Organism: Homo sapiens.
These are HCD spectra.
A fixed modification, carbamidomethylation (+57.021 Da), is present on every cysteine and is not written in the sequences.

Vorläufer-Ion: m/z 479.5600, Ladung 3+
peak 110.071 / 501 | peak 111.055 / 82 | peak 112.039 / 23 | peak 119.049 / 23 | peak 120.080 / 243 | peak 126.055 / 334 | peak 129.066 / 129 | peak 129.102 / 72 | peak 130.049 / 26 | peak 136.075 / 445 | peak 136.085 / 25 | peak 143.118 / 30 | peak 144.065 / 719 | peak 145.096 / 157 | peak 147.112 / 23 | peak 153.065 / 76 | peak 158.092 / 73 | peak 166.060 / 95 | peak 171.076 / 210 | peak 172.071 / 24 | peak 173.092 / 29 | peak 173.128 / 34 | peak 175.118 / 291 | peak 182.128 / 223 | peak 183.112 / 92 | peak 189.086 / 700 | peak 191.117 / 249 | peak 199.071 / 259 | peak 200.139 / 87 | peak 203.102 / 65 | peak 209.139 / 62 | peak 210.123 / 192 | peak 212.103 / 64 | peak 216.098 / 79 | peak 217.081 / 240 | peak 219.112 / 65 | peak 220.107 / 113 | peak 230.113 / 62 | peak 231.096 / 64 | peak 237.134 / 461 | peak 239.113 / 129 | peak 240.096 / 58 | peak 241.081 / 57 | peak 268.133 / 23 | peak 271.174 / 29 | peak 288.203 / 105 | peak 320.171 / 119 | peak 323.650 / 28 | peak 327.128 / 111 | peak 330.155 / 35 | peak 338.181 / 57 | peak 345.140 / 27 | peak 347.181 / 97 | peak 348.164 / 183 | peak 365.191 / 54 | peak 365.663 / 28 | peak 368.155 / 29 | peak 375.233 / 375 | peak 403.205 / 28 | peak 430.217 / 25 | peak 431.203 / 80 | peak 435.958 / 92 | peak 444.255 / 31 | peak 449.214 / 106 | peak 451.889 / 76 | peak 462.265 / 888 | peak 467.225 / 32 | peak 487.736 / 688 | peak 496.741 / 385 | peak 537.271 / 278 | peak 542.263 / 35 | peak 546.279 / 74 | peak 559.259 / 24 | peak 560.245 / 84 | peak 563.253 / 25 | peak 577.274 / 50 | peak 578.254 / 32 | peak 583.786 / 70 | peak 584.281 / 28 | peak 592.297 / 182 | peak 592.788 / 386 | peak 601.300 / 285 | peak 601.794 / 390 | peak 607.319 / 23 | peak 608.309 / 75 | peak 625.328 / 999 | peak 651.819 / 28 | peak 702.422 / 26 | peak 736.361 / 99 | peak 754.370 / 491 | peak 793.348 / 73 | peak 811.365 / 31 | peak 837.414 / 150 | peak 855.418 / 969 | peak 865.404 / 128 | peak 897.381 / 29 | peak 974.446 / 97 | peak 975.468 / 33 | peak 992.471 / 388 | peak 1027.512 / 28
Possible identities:
- DTQVHTEYSSLR at M+1, 0.90
Modified residues: none | Elemental formula: C60H94N18O23 | Matched intensity: 65% | Cleavages seen: 10 of 11 | Protein match: 4-hydroxyphenylpyruvate dioxygenase (HPD, P32754) | Protein's organism: Homo sapiens | Measured neutral mass: 1435.658 Da (M+1 peak)
Interpreted peaks:
110.071,immonium H
136.075,immonium Y
158.092,y1-NH3
175.118,y1
189.086,a2
199.071,b2-H2O
203.102,internal TE-CO
209.139,internal VH-CO
212.103,internal TQ-H2O
217.081,b2
230.113,internal TQ
231.096,internal TE
237.134,internal VH
239.113,internal HT
271.174,y2-NH3
288.203,y2
320.171,internal VHT-H2O
327.128,b3-H2O
338.181,internal VHT
345.140,b3
365.191,internal QVH
368.155,internal HTE
375.233,y3
444.255,y4-H2O
462.265,y4
467.225,internal VHTE
487.736,y8-H2O++
496.741,y8++
537.271,y9-H2O++
546.279,y9++
563.253,b5-H2O
601.300,y10-H2O++
601.794,y10-NH3++
607.319,y5-H2O
625.328,y5
651.819,y11-H2O++
736.361,y6-H2O
754.370,y6
793.348,b7-H2O
837.414,y7-H2O
855.418,y7
992.471,y8